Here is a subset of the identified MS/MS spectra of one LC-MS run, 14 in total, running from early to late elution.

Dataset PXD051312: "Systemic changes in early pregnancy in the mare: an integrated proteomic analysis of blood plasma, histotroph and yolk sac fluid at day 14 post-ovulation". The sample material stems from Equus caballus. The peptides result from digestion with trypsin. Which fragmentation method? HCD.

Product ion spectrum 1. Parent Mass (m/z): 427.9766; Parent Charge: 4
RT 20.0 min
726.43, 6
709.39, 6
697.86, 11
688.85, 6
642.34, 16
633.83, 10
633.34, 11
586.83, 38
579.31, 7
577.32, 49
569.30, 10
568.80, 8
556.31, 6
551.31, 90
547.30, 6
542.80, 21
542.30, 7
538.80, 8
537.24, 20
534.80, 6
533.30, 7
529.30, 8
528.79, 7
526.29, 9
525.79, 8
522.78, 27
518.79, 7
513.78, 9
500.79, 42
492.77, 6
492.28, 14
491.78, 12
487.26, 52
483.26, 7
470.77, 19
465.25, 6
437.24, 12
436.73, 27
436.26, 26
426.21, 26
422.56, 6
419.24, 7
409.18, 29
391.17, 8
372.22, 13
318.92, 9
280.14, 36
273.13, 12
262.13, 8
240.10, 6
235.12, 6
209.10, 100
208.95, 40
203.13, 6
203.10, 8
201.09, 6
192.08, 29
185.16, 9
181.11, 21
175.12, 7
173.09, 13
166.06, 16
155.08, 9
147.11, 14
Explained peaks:
147.11 → y1
436.26 → y7^2
500.79 → y8^2
551.31 → y9^2
586.83 → y10^2
209.10 → b2
280.14 → b3
409.18 → b4
537.24 → b5
491.78 → y8-H2O^2
542.30 → y9-H2O^2
542.80 → y9-NH3^2
642.34 → y11-NH3^2
262.13 → b3-H2O
391.17 → b4-H2O
181.11 → a2
155.08 → AT-H2O internal
173.09 → AT internal
201.09 → AE internal
492.28 → y8-H2O^2 iso1
Proposed peptide: AHAEQATEQLRRNGK
Posterior probability: 99%
Theoretical neutral mass: 1707.8765 Da

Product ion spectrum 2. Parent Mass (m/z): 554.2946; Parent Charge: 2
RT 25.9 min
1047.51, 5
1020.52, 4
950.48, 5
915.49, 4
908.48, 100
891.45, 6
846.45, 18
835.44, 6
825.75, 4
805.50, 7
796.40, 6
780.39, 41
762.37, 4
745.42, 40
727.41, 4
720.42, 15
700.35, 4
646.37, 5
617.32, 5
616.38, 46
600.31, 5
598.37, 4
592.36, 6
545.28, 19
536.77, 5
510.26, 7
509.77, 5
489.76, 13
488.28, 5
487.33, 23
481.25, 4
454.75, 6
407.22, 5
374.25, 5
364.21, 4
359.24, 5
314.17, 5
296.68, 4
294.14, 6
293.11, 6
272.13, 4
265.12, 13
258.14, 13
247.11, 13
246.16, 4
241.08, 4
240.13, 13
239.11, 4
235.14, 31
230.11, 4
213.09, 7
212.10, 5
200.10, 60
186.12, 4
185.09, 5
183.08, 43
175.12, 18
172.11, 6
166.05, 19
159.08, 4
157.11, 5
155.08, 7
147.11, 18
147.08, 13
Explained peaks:
147.11 → y1
374.25 → y3
487.33 → y4
616.38 → y5
745.42 → y6
908.48 → y7
454.75 → y7^2
200.10 → b2
598.37 → y5-H2O
727.41 → y6-H2O
364.21 → y6-H2O^2
891.45 → y7-NH3
509.77 → y8-H2O^2
510.26 → y8-NH3^2
183.08 → b2-NH3
172.11 → a2
265.12 → YE-CO internal
293.11 → YE internal
314.17 → ELA internal
Proposed peptide: AQYEELARK
Posterior probability: 95%
Theoretical neutral mass: 1106.5720 Da

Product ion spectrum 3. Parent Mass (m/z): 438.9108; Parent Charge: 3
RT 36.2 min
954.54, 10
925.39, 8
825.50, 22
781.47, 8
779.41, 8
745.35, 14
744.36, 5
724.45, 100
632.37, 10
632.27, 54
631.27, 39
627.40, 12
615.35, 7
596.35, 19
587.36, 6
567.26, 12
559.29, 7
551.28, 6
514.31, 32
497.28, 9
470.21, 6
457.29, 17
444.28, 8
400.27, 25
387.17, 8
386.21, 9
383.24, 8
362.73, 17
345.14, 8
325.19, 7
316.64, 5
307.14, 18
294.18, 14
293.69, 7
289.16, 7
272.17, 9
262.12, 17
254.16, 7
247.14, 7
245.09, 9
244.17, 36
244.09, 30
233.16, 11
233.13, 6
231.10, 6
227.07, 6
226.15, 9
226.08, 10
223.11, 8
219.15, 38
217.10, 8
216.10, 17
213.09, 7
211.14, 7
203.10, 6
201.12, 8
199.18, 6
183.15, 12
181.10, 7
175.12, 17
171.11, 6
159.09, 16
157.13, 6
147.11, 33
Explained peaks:
147.11 → y1
400.27 → y3
514.31 → y4
627.40 → y5
724.45 → y6
362.73 → y6^2
825.50 → y7
954.54 → y8
247.14 → b2
383.24 → y3-NH3
497.28 → y4-NH3
219.15 → a2
325.19 → PIN internal
345.14 → NET internal
Proposed peptide: VFNETPINPRK
Posterior probability: 99%
Theoretical neutral mass: 1313.7092 Da

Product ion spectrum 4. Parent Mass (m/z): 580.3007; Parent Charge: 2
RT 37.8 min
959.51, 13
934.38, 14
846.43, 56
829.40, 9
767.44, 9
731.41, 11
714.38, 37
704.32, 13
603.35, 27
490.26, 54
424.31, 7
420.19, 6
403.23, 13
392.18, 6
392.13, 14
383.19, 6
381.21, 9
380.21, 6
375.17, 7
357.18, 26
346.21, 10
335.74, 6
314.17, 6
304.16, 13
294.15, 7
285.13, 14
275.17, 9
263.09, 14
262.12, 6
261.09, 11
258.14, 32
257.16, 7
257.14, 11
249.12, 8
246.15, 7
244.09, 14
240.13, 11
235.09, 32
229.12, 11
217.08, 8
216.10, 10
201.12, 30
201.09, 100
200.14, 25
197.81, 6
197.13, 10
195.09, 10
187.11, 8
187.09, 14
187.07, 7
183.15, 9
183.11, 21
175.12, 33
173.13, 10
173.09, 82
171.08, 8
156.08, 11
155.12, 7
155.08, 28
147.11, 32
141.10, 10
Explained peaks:
147.11 → y1
275.17 → y2
346.21 → y3
403.23 → y4
490.26 → y5
603.35 → y6
731.41 → y7
846.43 → y8
959.51 → y9
201.09 → b2
314.17 → b3
257.16 → y2-H2O
258.14 → y2-NH3
714.38 → y7-NH3
829.40 → y8-NH3
173.09 → a2
173.13 → LS-CO internal
183.11 → LS-H2O internal
201.12 → LS internal
216.10 → SGA internal
229.12 → LD internal
244.09 → DQ internal
357.18 → LDQ internal
Proposed peptide: AELDQLSGAQK
Posterior probability: 99%
Theoretical neutral mass: 1158.5881 Da

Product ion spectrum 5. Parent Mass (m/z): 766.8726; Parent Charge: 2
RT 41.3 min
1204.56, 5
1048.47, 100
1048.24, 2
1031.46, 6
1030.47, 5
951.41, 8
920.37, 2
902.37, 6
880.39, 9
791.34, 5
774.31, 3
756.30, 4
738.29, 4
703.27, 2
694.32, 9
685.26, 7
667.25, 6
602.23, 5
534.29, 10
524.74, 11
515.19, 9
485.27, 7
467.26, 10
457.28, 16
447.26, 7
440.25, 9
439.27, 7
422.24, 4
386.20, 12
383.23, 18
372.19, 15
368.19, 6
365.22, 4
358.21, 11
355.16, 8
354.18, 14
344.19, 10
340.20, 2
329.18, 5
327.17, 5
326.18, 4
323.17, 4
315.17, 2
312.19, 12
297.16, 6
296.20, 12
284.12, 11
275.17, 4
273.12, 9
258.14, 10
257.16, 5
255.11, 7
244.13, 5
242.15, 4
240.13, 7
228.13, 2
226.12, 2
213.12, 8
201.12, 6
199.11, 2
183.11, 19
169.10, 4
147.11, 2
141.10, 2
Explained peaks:
147.11 → y1
275.17 → y2
447.26 → y4
534.29 → y5
694.32 → y6
880.39 → y8
951.41 → y9
1048.47 → y10
524.74 → y10^2
1204.56 → y12
242.15 → b3
329.18 → b4
386.20 → b5
485.27 → b6
257.16 → y2-H2O
258.14 → y2-NH3
1030.47 → y10-H2O
368.19 → b5-H2O
467.26 → b6-H2O
358.21 → a5
457.28 → a6
141.10 → PA-CO internal
169.10 → PA internal
183.11 → LS-H2O internal
201.12 → LS internal
226.12 → SGV-H2O internal
244.13 → SGV internal
284.12 → PAD internal
315.17 → GLSG internal
355.16 → PADA internal
515.19 → PADAC[Carbamidomethyl] internal
602.23 → PADAC[Carbamidomethyl]S internal
1031.46 → y10-H2O iso1
Proposed peptide: AGLSGVPADAC[Carbamidomethyl]STAQK
Posterior probability: 99%
Theoretical neutral mass: 1531.7301 Da

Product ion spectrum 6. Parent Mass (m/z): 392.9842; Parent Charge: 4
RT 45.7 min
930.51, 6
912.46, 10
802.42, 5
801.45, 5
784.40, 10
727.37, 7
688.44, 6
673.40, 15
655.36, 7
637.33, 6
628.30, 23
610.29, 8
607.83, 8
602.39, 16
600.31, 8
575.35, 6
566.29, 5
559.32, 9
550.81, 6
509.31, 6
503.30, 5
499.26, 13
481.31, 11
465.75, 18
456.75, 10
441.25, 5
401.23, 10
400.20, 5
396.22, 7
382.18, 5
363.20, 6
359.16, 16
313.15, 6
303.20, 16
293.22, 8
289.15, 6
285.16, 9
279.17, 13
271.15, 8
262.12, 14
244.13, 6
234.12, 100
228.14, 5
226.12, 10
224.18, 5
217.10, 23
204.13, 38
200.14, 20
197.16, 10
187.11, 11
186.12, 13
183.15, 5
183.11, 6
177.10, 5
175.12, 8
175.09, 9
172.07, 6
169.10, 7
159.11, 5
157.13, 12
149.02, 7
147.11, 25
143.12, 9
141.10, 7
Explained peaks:
147.11 → y1
204.13 → y2
303.20 → y3
801.45 → y7
401.23 → y7^2
930.51 → y8
465.75 → y8^2
550.81 → y10^2
607.83 → y11^2
186.12 → y2-H2O
187.11 → y2-NH3
456.75 → y8-H2O^2
655.36 → y12-H2O^2
224.18 → b2-H2O
509.31 → b5-NH3
285.16 → ING internal
382.18 → ENR-H2O internal
400.20 → ENR internal
499.26 → ENRV internal
Proposed peptide: IKINGLENRVEVGK
Posterior probability: 99%
Theoretical neutral mass: 1567.9046 Da

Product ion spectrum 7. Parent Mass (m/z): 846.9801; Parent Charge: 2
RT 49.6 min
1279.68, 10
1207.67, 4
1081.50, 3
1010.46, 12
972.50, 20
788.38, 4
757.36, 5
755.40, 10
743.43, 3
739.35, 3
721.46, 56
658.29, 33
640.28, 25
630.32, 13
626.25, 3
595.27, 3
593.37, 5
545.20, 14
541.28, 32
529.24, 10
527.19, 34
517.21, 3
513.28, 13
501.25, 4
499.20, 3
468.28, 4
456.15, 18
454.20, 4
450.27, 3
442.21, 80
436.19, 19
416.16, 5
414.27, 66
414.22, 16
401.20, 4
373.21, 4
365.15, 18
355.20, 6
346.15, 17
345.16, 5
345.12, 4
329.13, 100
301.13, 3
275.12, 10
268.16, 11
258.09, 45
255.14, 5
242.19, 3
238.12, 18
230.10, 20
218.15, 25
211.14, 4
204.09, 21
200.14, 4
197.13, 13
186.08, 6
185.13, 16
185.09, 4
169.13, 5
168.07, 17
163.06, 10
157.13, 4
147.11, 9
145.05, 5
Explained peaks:
147.11 → y1
218.15 → y2
414.27 → y4
721.46 → y7
1207.67 → y11
185.13 → b2
373.21 → b4
743.43 → b7
972.50 → b9
1279.68 → b12
200.14 → y2-H2O
355.20 → b4-H2O
468.28 → b5-H2O
157.13 → a2
268.16 → PVA internal
Proposed peptide: IASTLKENDPPIPVAK
Posterior probability: 99%
Theoretical neutral mass: 1691.9458 Da

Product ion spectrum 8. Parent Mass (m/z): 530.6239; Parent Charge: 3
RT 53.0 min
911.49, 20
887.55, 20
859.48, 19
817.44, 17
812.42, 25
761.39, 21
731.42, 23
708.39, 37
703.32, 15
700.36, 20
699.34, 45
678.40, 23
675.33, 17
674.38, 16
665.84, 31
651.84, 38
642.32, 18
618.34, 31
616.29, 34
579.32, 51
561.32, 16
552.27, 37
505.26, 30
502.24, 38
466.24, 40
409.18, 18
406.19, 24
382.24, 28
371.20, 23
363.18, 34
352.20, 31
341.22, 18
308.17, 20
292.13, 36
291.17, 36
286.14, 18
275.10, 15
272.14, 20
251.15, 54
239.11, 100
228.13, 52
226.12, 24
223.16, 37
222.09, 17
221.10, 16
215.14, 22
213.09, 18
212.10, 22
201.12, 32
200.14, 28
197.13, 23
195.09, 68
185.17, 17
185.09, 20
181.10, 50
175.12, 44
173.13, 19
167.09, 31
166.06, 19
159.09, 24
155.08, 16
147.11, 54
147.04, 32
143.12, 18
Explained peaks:
147.11 → y1
887.55 → y7
272.14 → b2
371.20 → b3
502.24 → b4
616.29 → b5
703.32 → b6
552.27 → b9^2
665.84 → b11^2
Proposed peptide: RDVMNSPFRVQLK
Posterior probability: 99%
Theoretical neutral mass: 1588.8508 Da

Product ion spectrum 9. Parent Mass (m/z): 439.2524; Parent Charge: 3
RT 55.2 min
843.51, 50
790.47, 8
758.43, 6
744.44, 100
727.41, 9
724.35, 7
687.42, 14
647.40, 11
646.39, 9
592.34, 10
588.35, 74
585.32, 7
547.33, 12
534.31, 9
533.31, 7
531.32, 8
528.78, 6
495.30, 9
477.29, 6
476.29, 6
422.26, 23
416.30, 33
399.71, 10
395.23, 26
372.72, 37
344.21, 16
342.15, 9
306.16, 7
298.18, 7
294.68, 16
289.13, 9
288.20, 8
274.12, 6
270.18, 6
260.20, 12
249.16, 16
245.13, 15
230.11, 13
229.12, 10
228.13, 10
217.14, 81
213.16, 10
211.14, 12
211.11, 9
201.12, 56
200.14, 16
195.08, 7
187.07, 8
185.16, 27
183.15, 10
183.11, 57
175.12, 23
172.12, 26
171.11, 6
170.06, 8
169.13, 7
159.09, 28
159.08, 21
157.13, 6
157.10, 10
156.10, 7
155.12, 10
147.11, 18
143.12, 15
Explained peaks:
175.12 → y1
288.20 → y2
416.30 → y3
531.32 → y4
588.35 → y5
294.68 → y5^2
687.42 → y6
344.21 → y6^2
744.44 → y7
372.72 → y7^2
843.51 → y8
422.26 → y8^2
229.12 → b2
200.14 → y3-NH3^2
727.41 → y7-NH3
211.11 → b2-H2O
342.15 → b3-H2O
201.12 → a2
157.10 → VG internal
185.16 → IV-CO internal
213.16 → IV internal
217.14 → MI-CO internal
245.13 → MI internal
270.18 → IVG internal
Proposed peptide: EVMIVGVGDKIR
Posterior probability: 99%
Theoretical neutral mass: 1314.7330 Da

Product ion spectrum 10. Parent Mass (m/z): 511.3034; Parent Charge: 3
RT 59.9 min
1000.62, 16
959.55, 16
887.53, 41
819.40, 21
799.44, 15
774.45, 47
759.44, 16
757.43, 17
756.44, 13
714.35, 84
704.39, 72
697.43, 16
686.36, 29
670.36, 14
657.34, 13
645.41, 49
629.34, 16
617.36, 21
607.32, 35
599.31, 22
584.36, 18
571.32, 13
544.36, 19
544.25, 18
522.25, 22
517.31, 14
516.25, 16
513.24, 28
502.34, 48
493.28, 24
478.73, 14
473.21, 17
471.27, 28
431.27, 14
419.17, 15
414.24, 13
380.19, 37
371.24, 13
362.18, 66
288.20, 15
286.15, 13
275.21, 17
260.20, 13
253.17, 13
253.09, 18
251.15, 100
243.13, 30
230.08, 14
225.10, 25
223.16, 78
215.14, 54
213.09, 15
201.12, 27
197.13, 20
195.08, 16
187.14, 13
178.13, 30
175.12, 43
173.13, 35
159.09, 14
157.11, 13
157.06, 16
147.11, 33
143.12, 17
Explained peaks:
147.11 → y1
275.21 → y2
471.27 → b4
584.36 → b5
697.43 → b6
959.55 → b8
629.34 → b11^2
414.24 → b7-NH3^2
Proposed peptide: SNLRILFDNAIKK
Posterior probability: 90%
Theoretical neutral mass: 1530.8882 Da
Probable co-eluting peptide: SNRDALGISDTLIR (3+), giving y1 175.12, y2 288.20, b4 473.21, y4 502.34, b5 544.25, y5 617.36, b6 657.34, y6 704.39, b7 714.35

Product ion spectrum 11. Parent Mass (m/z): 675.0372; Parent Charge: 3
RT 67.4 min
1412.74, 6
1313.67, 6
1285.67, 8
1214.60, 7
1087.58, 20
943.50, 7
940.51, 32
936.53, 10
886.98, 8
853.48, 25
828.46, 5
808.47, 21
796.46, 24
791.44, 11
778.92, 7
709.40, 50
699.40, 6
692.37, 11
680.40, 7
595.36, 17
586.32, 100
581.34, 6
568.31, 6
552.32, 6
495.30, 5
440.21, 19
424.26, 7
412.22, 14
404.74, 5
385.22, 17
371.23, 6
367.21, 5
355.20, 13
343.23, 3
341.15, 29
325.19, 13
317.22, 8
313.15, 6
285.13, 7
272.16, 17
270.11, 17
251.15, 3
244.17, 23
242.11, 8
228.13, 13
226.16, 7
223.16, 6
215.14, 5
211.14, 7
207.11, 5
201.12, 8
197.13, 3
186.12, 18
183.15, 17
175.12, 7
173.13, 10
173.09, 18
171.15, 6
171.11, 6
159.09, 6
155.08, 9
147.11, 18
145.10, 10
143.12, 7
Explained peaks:
147.11 → y1
317.22 → y3
586.32 → y6
699.40 → y7
796.46 → y8
853.48 → y9
940.51 → y10
1087.58 → y11
385.22 → b5
595.36 → b7
709.40 → b8
355.20 → b8^2
808.47 → b9
404.74 → b9^2
936.53 → b10
568.31 → y6-H2O
367.21 → b5-H2O
692.37 → b8-NH3
791.44 → b9-NH3
143.12 → AV-CO internal
155.08 → GP internal
171.11 → AV internal
183.15 → PL-CO internal
186.12 → GK internal
211.14 → PL internal
228.13 → LN internal
242.11 → SGP internal
270.11 → PGD internal
325.19 → PLN internal
341.15 → PGDA internal
424.26 → PLNV internal
440.21 → PGDAV internal
552.32 → PLNVQ internal
Proposed peptide: GAGKAPLNVQFSGPLPGDAVK
Posterior probability: 99%
Theoretical neutral mass: 2022.0898 Da

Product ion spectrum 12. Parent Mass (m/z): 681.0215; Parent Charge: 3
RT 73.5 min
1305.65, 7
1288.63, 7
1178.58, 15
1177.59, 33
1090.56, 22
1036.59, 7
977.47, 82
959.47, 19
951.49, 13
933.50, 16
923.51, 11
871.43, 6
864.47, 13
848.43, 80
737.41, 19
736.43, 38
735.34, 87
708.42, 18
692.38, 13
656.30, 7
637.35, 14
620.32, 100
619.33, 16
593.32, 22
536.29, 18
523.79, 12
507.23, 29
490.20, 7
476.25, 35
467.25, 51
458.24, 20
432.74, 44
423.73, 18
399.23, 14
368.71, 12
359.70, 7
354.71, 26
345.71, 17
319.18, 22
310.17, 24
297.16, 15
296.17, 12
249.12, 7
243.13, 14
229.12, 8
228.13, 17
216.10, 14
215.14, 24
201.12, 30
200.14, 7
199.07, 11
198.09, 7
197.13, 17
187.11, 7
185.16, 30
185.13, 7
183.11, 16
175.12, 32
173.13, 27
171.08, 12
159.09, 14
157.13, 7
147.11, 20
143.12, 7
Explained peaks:
175.12 → y1
507.23 → y4
620.32 → y5
735.34 → y6
848.43 → y7
977.47 → y8
1090.56 → y9
1177.59 → y10
1305.65 → y11
243.13 → b2
399.23 → b3
536.29 → b4
637.35 → b5
319.18 → b5^2
368.71 → b6^2
864.47 → b7
432.74 → b7^2
951.49 → b8
476.25 → b8^2
490.20 → y4-NH3
959.47 → y8-H2O
1288.63 → y11-NH3
619.33 → b5-H2O
310.17 → b5-H2O^2
359.70 → b6-H2O^2
423.73 → b7-H2O^2
933.50 → b8-H2O
467.25 → b8-H2O^2
523.79 → b9-H2O^2
215.14 → a2
173.13 → TV-CO internal
183.11 → TV-H2O internal
198.09 → QS-H2O internal
200.14 → VQ-CO internal
201.12 → TV internal
216.10 → QS internal
228.13 → VQ internal
229.12 → ID internal
Proposed peptide: ELRHTVQSLEIDLNSMR
Posterior probability: 99%
Theoretical neutral mass: 2040.0422 Da

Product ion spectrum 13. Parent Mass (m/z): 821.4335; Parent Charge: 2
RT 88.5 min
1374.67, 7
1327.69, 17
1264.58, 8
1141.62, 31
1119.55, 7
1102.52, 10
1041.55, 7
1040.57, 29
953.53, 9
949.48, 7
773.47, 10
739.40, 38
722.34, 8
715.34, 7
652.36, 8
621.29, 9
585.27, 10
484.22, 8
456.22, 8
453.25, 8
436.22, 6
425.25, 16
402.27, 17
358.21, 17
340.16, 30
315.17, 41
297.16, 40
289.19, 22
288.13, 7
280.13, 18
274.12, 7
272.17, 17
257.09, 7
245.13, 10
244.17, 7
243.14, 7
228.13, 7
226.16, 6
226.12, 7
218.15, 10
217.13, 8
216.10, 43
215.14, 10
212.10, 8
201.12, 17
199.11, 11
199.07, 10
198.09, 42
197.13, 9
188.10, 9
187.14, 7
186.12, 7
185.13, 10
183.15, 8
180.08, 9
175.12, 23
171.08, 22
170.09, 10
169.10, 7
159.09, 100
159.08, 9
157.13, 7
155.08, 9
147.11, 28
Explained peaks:
147.11 → y1
218.15 → y2
289.19 → y3
402.27 → y4
652.36 → y6
739.40 → y7
953.53 → y9
1040.57 → y10
1141.62 → y11
1327.69 → y12
216.10 → b2
315.17 → b3
201.12 → y2-NH3
198.09 → b2-H2O
199.07 → b2-NH3
297.16 → b3-H2O
484.22 → b4-NH3
585.27 → b5-NH3
188.10 → a2
157.13 → LA-CO internal
185.13 → LA internal
187.14 → TI-CO internal
197.13 → TI-H2O internal
215.14 → TI internal
288.13 → WT internal
159.09 → imm W
Proposed peptide: QSVWTSTISSYLAAK
Posterior probability: 90%
Theoretical neutral mass: 1640.8410 Da

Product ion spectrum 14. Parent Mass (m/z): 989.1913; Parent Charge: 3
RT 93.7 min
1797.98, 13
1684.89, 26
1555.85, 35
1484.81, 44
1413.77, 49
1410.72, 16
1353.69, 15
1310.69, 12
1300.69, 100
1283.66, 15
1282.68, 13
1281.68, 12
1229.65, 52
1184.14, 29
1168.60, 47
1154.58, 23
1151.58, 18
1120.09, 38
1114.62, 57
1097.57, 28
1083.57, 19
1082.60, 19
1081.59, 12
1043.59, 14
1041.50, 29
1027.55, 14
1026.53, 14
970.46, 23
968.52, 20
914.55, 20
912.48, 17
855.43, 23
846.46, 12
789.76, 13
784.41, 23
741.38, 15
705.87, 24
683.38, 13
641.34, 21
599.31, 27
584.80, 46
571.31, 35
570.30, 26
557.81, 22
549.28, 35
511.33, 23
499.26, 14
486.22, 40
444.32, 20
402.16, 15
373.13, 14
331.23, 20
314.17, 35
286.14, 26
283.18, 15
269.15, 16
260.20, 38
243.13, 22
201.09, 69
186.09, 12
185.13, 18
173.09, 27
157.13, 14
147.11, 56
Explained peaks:
147.11 → y1
260.20 → y2
331.23 → y3
444.32 → y4
914.55 → y8
1043.59 → y9
1114.62 → y10
557.81 → y10^2
1229.65 → y11
1300.69 → y12
1413.77 → y13
1484.81 → y14
1555.85 → y15
1684.89 → y16
1797.98 → y17
1027.55 → y20^2
1120.09 → y22^2
1184.14 → y23^2
201.09 → b2
314.17 → b3
486.22 → b5
599.31 → b6
912.48 → b9
1026.53 → b10
1097.57 → b11
549.28 → b11^2
1168.60 → b12
584.80 → b12^2
1281.68 → b13
641.34 → b13^2
1410.72 → b14
705.87 → b14^2
741.38 → b15^2
1353.69 → b27^2
1282.68 → y12-H2O
1283.66 → y12-NH3
1151.58 → b12-NH3
173.09 → a2
571.31 → a6
157.13 → AL-CO internal
185.13 → AL internal
186.09 → GQ internal
243.13 → EI internal
286.14 → IDG internal
Proposed peptide: AEIDGLKGQNAALEAAIADAEQRGELAIK
Posterior probability: 99%
Theoretical neutral mass: 2964.5516 Da